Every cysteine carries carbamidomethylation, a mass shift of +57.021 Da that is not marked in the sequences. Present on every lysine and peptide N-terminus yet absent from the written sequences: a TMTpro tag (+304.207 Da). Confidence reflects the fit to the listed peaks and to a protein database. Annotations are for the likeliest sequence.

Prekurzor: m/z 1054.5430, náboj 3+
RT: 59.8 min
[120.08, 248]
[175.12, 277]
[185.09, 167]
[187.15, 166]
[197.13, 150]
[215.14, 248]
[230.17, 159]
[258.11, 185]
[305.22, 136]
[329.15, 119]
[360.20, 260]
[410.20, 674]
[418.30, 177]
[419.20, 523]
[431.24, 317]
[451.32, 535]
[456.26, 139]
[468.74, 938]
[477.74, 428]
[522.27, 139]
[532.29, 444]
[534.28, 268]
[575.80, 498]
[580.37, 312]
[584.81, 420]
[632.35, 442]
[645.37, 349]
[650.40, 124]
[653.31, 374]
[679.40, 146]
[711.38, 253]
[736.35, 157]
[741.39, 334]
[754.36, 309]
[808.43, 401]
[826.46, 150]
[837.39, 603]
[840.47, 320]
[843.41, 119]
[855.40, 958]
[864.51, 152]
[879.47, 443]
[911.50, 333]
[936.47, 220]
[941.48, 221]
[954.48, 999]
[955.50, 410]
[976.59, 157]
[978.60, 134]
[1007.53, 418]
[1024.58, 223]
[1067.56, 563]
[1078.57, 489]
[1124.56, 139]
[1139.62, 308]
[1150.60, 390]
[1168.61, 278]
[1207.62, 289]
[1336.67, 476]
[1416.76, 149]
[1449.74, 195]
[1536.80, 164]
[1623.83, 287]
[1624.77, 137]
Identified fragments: [(175.12, "y1+"), (187.15, "int LT-CO"), (197.13, "int LT-H2O"), (215.14, "int LT"), (305.22, "cleaved tag"), (329.15, "int EAQ"), (360.20, "y3+"), (431.24, "y4+"), (522.27, "b2+"), (532.29, "y5+"), (645.37, "y6+"), (653.31, "b3+"), (736.35, "b4-H2O+"), (754.36, "b4+"), (808.43, "y7+"), (837.39, "b5-H2O+"), (855.40, "b5+"), (879.47, "y8+"), (936.47, "b6-H2O+"), (954.48, "b6+"), (1007.53, "y9+"), (1067.56, "b7+"), (1078.57, "y10+"), (1150.60, "b8-H2O+"), (1168.61, "b8+"), (1207.62, "y11+"), (1336.67, "y12+"), (1449.74, "y13+"), (1536.80, "y14+")]
Plausible peptides:
#1 CGMTTVLTLTGVSSLEEAQAYLTAGQR [99%]
PTMs: only the fixed ones
Bond coverage: 20 of 26
Precursor neutral mass: 3160.607 Da
Residues the ladder does not order: C1-G2, L9-S13, G25-Q26

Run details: Source species: Mus musculus. The sample: material: medial prefrontal cortex. The digesting enzyme was trypsin. Data acquired on Orbitrap Fusion Lumos.